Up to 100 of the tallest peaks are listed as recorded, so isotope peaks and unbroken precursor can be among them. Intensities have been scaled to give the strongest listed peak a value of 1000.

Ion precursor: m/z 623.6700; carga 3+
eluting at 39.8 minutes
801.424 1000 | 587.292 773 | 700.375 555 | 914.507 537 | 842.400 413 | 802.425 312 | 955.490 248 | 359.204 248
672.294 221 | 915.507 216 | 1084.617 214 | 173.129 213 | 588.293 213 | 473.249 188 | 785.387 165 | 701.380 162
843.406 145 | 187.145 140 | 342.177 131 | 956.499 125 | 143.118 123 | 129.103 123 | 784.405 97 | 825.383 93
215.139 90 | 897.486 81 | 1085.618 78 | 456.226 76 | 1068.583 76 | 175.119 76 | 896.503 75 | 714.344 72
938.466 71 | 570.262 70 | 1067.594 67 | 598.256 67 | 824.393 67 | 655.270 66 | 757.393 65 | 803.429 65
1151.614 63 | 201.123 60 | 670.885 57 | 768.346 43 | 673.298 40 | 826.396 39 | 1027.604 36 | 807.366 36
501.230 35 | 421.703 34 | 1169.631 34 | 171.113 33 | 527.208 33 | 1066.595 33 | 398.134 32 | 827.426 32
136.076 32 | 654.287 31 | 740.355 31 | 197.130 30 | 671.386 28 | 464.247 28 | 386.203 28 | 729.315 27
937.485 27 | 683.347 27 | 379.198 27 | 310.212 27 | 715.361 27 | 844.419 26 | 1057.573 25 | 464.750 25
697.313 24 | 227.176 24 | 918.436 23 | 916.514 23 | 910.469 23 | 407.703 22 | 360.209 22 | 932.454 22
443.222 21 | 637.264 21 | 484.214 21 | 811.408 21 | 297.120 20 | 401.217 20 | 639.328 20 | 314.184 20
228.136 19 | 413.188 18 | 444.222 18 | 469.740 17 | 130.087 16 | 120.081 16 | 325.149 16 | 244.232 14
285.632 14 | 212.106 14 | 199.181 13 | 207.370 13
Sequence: QKEDNGIGILTLNNPSR 99%
PTMs: none | Formula: C78H133N25O28 | Theoretical neutral mass: 1867.9752 Da | Bonds covered: 12 of 16 | Source protein: Ethylmalonyl-CoA decarboxylase (ECHDC1, Q9NTX5) | Order taken from the database: Q1-E3, N5-G6, P15-S16
Fragment annotation:
  120.081 b2-H2O++
  143.118 int GI-CO
  171.113 int GI
  175.119 y1
  187.145 int LT-CO
  197.130 int LT-H2O
  199.181 int IL-CO
  212.106 int NP
  215.139 int LT
  227.176 int IL
  228.136 int LN
  285.632 y5-NH3++
  342.177 y3-NH3
  359.204 y3
  360.209 y3 iso1
  386.203 b3
  401.217 y7++
  413.188 b8-NH3++
  421.703 b8++
  456.226 y4-NH3
  469.740 b9-NH3++
  473.249 y4
  484.214 b4-NH3
  501.230 b4
  570.262 y5-NH3
  587.292 y5
  588.293 y5 iso1
  598.256 b5-NH3
  654.287 b6-H2O
  655.270 b6-NH3
  672.294 b6
  673.298 b6 iso1
  683.347 y6-NH3
  700.375 y6
  701.380 y6 iso1
  768.346 b7-NH3
  784.405 y7-NH3
  785.387 b7
  801.424 y7
  802.425 y7 iso1
  803.429 y7 iso2
  824.393 b8-H2O
  825.383 b8-NH3
  842.400 b8
  843.406 b8 iso1
  896.503 y8-H2O
  897.486 y8-NH3
  914.507 y8
  915.507 y8 iso1
  916.514 y8 iso2
  937.485 b9-H2O
  938.466 b9-NH3
  955.490 b9
  956.499 b9 iso1
  1027.604 y9
  1066.595 y10-H2O
  1067.594 y10-NH3
  1068.583 b10
  1084.617 y10
  1085.618 y10 iso1
  1151.614 b11-H2O
  1169.631 b11

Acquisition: Sample: Homo sapiens. Fragmentation was done with HCD.